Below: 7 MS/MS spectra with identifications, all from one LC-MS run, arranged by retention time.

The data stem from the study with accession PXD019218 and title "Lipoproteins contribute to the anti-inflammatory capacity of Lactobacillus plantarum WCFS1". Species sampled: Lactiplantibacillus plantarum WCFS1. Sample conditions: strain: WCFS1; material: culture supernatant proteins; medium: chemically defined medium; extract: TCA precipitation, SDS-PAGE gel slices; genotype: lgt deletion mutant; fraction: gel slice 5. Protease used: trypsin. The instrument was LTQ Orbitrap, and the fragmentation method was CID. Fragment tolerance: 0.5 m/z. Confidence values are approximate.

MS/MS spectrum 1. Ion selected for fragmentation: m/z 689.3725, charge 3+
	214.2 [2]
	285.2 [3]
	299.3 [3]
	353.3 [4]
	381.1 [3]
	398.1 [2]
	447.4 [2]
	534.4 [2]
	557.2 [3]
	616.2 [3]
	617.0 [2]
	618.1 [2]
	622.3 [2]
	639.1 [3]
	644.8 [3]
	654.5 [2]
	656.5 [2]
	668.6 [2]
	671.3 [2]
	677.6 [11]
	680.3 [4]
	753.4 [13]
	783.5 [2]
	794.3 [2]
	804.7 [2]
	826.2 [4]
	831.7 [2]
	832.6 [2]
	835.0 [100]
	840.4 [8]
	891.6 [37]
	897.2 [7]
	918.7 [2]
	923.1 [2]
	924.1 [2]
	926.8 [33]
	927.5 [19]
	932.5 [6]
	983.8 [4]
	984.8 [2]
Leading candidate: VNAIYNNTTQITGTATKGAK (high)
Organism: Lactiplantibacillus plantarum
Order not shown by the fragments: N6-T16, K17-K20
Labelled peaks:
	214.2 [2] b(2)
	285.2 [3] b(3)
	299.3 [3] unassigned
	353.3 [4] unassigned
	381.1 [3] b(4)-NH3
	398.1 [2] b(4)
	447.4 [2] unassigned
	534.4 [2] unassigned
	557.2 [3] unassigned
	616.2 [3] unassigned
	617.0 [2] unassigned
	618.1 [2] unassigned
	622.3 [2] unassigned
	639.1 [3] unassigned
	644.8 [3] unassigned
	654.5 [2] unassigned
	656.5 [2] y(19)^3
	668.6 [2] unassigned
	671.3 [2] unassigned
	677.6 [11] unassigned
	680.3 [4] unassigned
	753.4 [13] y(15)^2
	783.5 [2] unassigned
	794.3 [2] unassigned
	804.7 [2] unassigned
	826.2 [4] unassigned
	831.7 [2] unassigned
	832.6 [2] b(16)^2
	835.0 [100] y(16)^2
	840.4 [8] unassigned
	891.6 [37] y(17)^2
	897.2 [7] unassigned
	918.7 [2] unassigned
	923.1 [2] unassigned
	924.1 [2] unassigned
	926.8 [33] y(18)^2
	927.5 [19] unassigned
	932.5 [6] unassigned
	983.8 [4] unassigned
	984.8 [2] unassigned

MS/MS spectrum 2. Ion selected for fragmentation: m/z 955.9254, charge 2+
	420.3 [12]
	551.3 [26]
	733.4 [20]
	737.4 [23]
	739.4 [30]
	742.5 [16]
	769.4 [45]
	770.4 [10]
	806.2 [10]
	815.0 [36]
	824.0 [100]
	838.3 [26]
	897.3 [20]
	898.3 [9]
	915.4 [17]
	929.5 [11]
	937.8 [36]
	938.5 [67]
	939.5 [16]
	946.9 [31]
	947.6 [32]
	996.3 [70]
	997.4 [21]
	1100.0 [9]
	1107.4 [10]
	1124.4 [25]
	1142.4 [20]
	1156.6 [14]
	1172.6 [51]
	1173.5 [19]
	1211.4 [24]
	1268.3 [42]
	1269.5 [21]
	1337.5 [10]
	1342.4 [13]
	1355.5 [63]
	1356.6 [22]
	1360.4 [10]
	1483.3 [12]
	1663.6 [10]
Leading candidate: TYYQSGSQGTTWMDSAK (very high)
Organism: Lactiplantibacillus plantarum
Order not shown by the fragments: T1-Y2, G9-T10, D14-K17
Labelled peaks:
	420.3 [12] y(4)
	551.3 [26] y(5)
	733.4 [20] y(14)-H2O^2
	737.4 [23] y(6)
	739.4 [30] unassigned
	742.5 [16] y(14)^2
	769.4 [45] b(7)-H2O
	770.4 [10] b(7)-H2O isotope
	806.2 [10] unassigned
	815.0 [36] y(15)-H2O^2
	824.0 [100] y(15)^2
	838.3 [26] y(7)
	897.3 [20] b(8)-H2O
	898.3 [9] unassigned
	915.4 [17] b(8)
	929.5 [11] unassigned
	937.8 [36] unassigned
	938.5 [67] unassigned
	939.5 [16] unassigned
	946.9 [31] prec-H2O^2
	947.6 [32] unassigned
	996.3 [70] y(9)
	997.4 [21] y(9) isotope
	1100.0 [9] unassigned
	1107.4 [10] y(10)-NH3
	1124.4 [25] y(10)
	1142.4 [20] unassigned
	1156.6 [14] b(11)-H2O
	1172.6 [51] unassigned
	1173.5 [19] unassigned
	1211.4 [24] y(11)
	1268.3 [42] y(12)
	1269.5 [21] unassigned
	1337.5 [10] y(13)-H2O
	1342.4 [13] b(12)-H2O
	1355.5 [63] y(13)
	1356.6 [22] y(13) isotope
	1360.4 [10] b(12)
	1483.3 [12] y(14)
	1663.6 [10] unassigned

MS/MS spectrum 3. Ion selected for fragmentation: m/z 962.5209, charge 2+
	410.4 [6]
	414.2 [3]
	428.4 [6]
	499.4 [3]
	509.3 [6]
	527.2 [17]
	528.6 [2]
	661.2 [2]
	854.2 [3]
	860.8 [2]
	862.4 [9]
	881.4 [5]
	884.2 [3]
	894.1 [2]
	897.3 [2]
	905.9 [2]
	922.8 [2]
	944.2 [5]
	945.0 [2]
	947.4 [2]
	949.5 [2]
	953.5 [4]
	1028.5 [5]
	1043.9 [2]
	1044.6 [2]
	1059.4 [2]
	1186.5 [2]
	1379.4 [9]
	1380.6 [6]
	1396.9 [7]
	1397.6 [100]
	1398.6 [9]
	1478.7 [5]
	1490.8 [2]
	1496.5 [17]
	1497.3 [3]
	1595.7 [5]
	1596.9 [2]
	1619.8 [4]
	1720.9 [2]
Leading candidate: ISKVVPNSAFGYNLETGK (very high)
Organism: Lactiplantibacillus plantarum
Order not shown by the fragments: I1-S2, P6-A9, G11-L14, G17-K18
Labelled peaks:
	410.4 [6] b(4)-H2O
	414.2 [3] unassigned
	428.4 [6] b(4)
	499.4 [3] a(5)
	509.3 [6] b(5)-H2O
	527.2 [17] b(5)
	528.6 [2] unassigned
	661.2 [2] unassigned
	854.2 [3] unassigned
	860.8 [2] unassigned
	862.4 [9] y(16)^2
	881.4 [5] y(8)
	884.2 [3] unassigned
	894.1 [2] unassigned
	897.3 [2] unassigned
	905.9 [2] unassigned
	922.8 [2] unassigned
	944.2 [5] unassigned
	945.0 [2] unassigned
	947.4 [2] unassigned
	949.5 [2] unassigned
	953.5 [4] prec-H2O^2
	1028.5 [5] y(9)
	1043.9 [2] unassigned
	1044.6 [2] unassigned
	1059.4 [2] unassigned
	1186.5 [2] unassigned
	1379.4 [9] unassigned
	1380.6 [6] unassigned
	1396.9 [7] unassigned
	1397.6 [100] y(13)
	1398.6 [9] y(13) isotope
	1478.7 [5] y(14)-H2O
	1490.8 [2] b(14)
	1496.5 [17] y(14)
	1497.3 [3] unassigned
	1595.7 [5] y(15)
	1596.9 [2] unassigned
	1619.8 [4] b(15)
	1720.9 [2] b(16)

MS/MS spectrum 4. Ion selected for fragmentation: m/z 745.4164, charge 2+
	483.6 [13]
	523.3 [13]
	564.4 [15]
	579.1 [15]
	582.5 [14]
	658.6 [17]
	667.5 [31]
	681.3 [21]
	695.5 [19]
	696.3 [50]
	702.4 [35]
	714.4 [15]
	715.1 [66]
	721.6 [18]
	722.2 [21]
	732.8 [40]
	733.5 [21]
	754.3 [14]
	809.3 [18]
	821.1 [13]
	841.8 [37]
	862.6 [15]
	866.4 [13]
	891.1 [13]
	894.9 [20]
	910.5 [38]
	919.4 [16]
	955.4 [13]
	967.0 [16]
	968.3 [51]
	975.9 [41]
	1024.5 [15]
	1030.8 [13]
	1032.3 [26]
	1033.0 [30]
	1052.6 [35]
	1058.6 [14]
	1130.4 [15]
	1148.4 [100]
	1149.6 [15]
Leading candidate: VGNAPAAVWTFTKK (high)
Organism: Lactiplantibacillus plantarum
Order not shown by the fragments: N3-A4, P5-W9, F11-K14
Labelled peaks:
	483.6 [13] unassigned
	523.3 [13] y(4)
	564.4 [15] b(7)-NH3
	579.1 [15] unassigned
	582.5 [14] unassigned
	658.6 [17] unassigned
	667.5 [31] y(12)^2
	681.3 [21] unassigned
	695.5 [19] unassigned
	696.3 [50] y(13)^2
	702.4 [35] unassigned
	714.4 [15] unassigned
	715.1 [66] unassigned
	721.6 [18] unassigned
	722.2 [21] unassigned
	732.8 [40] unassigned
	733.5 [21] unassigned
	754.3 [14] unassigned
	809.3 [18] unassigned
	821.1 [13] unassigned
	841.8 [37] unassigned
	862.6 [15] unassigned
	866.4 [13] b(9)
	891.1 [13] unassigned
	894.9 [20] unassigned
	910.5 [38] unassigned
	919.4 [16] unassigned
	955.4 [13] unassigned
	967.0 [16] unassigned
	968.3 [51] unassigned
	975.9 [41] unassigned
	1024.5 [15] unassigned
	1030.8 [13] unassigned
	1032.3 [26] unassigned
	1033.0 [30] unassigned
	1052.6 [35] unassigned
	1058.6 [14] unassigned
	1130.4 [15] unassigned
	1148.4 [100] y(10)
	1149.6 [15] y(10) isotope

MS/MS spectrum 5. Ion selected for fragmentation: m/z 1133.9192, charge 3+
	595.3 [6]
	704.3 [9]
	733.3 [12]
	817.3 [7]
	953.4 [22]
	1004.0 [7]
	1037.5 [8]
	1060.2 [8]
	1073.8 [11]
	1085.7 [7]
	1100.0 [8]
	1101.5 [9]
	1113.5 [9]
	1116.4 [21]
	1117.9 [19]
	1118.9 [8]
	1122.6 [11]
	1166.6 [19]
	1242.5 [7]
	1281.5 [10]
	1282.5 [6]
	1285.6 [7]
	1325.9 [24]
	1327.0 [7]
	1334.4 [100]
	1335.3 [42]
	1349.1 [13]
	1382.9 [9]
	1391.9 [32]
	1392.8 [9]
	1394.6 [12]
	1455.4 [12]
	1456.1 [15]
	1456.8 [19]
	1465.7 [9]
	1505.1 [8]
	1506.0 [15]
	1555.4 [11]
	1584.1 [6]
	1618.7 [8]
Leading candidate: YQVVKDPSTGLNLFNSNKLDFTTLSNEQVK (high)
Organism: Lactiplantibacillus plantarum
Order not shown by the fragments: Y1-V4, P7-S8, T9-L11, N12-K18, F21-T23, S25-K30
Labelled peaks:
	595.3 [6] b(11)^2
	704.3 [9] y(6)
	733.3 [12] b(6)
	817.3 [7] y(7)
	953.4 [22] unassigned
	1004.0 [7] unassigned
	1037.5 [8] unassigned
	1060.2 [8] b(19)^2
	1073.8 [11] unassigned
	1085.7 [7] unassigned
	1100.0 [8] unassigned
	1101.5 [9] unassigned
	1113.5 [9] unassigned
	1116.4 [21] unassigned
	1117.9 [19] b(20)^2
	1118.9 [8] unassigned
	1122.6 [11] unassigned
	1166.6 [19] y(10)
	1242.5 [7] y(22)^2
	1281.5 [10] y(11)
	1282.5 [6] y(11) isotope
	1285.6 [7] unassigned
	1325.9 [24] unassigned
	1327.0 [7] unassigned
	1334.4 [100] y(24)^2
	1335.3 [42] unassigned
	1349.1 [13] b(24)^2
	1382.9 [9] unassigned
	1391.9 [32] y(25)^2
	1392.8 [9] unassigned
	1394.6 [12] y(12)
	1455.4 [12] unassigned
	1456.1 [15] y(26)^2
	1456.8 [19] unassigned
	1465.7 [9] unassigned
	1505.1 [8] unassigned
	1506.0 [15] unassigned
	1555.4 [11] unassigned
	1584.1 [6] unassigned
	1618.7 [8] unassigned

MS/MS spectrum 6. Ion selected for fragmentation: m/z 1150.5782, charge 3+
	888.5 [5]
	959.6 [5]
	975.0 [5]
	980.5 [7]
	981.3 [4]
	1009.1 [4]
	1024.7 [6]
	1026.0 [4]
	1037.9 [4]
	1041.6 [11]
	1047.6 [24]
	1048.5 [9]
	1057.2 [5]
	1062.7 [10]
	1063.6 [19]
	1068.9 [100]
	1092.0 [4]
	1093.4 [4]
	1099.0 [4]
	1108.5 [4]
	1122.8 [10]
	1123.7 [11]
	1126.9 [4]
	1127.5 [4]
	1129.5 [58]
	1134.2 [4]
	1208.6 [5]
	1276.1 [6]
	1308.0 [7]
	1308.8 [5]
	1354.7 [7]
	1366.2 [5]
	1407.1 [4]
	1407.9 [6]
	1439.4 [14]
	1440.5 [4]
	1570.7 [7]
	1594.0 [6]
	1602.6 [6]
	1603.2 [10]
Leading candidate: FVPTKFDSLVAGLDTNKFDVVM(+15.99)NNM(+15.99)SETAAR (high)
Organism: Lactiplantibacillus plantarum
Order not shown by the fragments: F1-K5, F6-D7, S8-A11, G12-L13, T15-D19, V20-A29, A30-R31
Labelled peaks:
	888.5 [5] unassigned
	959.6 [5] unassigned
	975.0 [5] unassigned
	980.5 [7] y(17)^2
	981.3 [4] unassigned
	1009.1 [4] unassigned
	1024.7 [6] unassigned
	1026.0 [4] unassigned
	1037.9 [4] y(18)^2
	1041.6 [11] unassigned
	1047.6 [24] unassigned
	1048.5 [9] unassigned
	1057.2 [5] unassigned
	1062.7 [10] unassigned
	1063.6 [19] unassigned
	1068.9 [100] y(29)^3 or b(29)^3
	1092.0 [4] unassigned
	1093.4 [4] unassigned
	1099.0 [4] unassigned
	1108.5 [4] unassigned
	1122.8 [10] y(20)^2
	1123.7 [11] unassigned
	1126.9 [4] unassigned
	1127.5 [4] unassigned
	1129.5 [58] unassigned
	1134.2 [4] unassigned
	1208.6 [5] unassigned
	1276.1 [6] unassigned
	1308.0 [7] y(24)^2
	1308.8 [5] unassigned
	1354.7 [7] y(12)
	1366.2 [5] unassigned
	1407.1 [4] unassigned
	1407.9 [6] unassigned
	1439.4 [14] y(26)^2
	1440.5 [4] unassigned
	1570.7 [7] unassigned
	1594.0 [6] unassigned
	1602.6 [6] unassigned
	1603.2 [10] b(29)^2

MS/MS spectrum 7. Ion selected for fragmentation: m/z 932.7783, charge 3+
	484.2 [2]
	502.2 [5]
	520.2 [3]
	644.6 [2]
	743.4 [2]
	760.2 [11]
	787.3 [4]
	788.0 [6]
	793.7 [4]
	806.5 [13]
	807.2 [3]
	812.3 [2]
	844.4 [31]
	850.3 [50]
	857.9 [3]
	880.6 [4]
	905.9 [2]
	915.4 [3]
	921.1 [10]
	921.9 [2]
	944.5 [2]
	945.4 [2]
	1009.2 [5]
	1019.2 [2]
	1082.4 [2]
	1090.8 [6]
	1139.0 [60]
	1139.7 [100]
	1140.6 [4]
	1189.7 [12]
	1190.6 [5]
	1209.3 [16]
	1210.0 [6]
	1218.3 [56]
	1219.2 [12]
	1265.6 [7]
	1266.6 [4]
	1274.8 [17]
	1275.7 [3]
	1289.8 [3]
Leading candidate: TFIGTPYEQMDC(+57.02)SAFTQAAFAKVGR (high)
Organism: Lactiplantibacillus plantarum
Order not shown by the fragments: T1-F2, M10-R25
Labelled peaks:
	484.2 [2] unassigned
	502.2 [5] b(5)-H2O
	520.2 [3] b(5)
	644.6 [2] unassigned
	743.4 [2] unassigned
	760.2 [11] unassigned
	787.3 [4] unassigned
	788.0 [6] unassigned
	793.7 [4] unassigned
	806.5 [13] unassigned
	807.2 [3] unassigned
	812.3 [2] unassigned
	844.4 [31] unassigned
	850.3 [50] y(23)^3
	857.9 [3] unassigned
	880.6 [4] y(16)^2
	905.9 [2] unassigned
	915.4 [3] unassigned
	921.1 [10] unassigned
	921.9 [2] unassigned
	944.5 [2] y(17)^2
	945.4 [2] unassigned
	1009.2 [5] y(18)^2
	1019.2 [2] unassigned
	1082.4 [2] unassigned
	1090.8 [6] y(19)^2
	1139.0 [60] y(20)^2
	1139.7 [100] unassigned
	1140.6 [4] unassigned
	1189.7 [12] y(21)^2
	1190.6 [5] unassigned
	1209.3 [16] y(22)-H2O^2
	1210.0 [6] unassigned
	1218.3 [56] y(22)^2
	1219.2 [12] unassigned
	1265.6 [7] unassigned
	1266.6 [4] unassigned
	1274.8 [17] y(23)^2
	1275.7 [3] unassigned
	1289.8 [3] unassigned